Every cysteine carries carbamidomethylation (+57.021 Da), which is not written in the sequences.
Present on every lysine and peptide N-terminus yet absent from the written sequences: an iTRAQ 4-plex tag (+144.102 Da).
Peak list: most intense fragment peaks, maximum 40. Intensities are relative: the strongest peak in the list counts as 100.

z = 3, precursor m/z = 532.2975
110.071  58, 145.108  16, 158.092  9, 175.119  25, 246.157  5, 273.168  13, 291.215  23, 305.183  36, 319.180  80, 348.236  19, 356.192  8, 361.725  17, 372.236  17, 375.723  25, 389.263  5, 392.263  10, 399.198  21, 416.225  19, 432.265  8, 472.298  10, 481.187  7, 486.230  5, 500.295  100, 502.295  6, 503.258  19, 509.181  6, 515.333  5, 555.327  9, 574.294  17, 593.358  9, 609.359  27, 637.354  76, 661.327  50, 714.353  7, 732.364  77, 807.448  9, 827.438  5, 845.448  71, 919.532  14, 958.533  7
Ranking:
* QVQHILASASPSGR - high, 99%
Mods: only the fixed ones | Elemental formula: C65[13C]3H115N22[15N]O21 | Calculated mass: 1593.8709 Da | Error: -0.1 ppm | Intensity explained: 81% | Bond coverage: 11 of 13 | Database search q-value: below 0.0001 | Protein match: Protein transport protein Sec31A (Sec31a, Q3UPL0) | Position in protein: 179-192 | Order not shown by the fragments: P11-G13
Peaks accounted for: [(500.295, "b3"), (319.180, "b4(2+)"), (732.364, "y8"), (637.354, "b4"), (845.448, "y9"), (110.071, "imm H"), (661.327, "y7"), (609.359, "a4"), (175.119, "y1"), (375.723, "b5(2+)"), (399.198, "y4-NH3"), (416.225, "y4"), (503.258, "y5"), (574.294, "y6"), (372.236, "b2"), (145.108, "cleaved tag"), (273.168, "b1"), (472.298, "a3"), (158.092, "y1-NH3"), (432.265, "b6(2+)"), (958.533, "y10"), (714.353, "y8-H2O"), (502.295, "b8-H2O(2+)"), (486.230, "y5-NH3"), (827.438, "y9-H2O")]

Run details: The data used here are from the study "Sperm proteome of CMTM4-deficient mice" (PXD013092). Source species: Mus musculus. Recorded for this sample: material: sperm; itraq mix: Cmtm4 knockout and wild type. Protease for the digest: trypsin. The mass spectrometer was Q Exactive.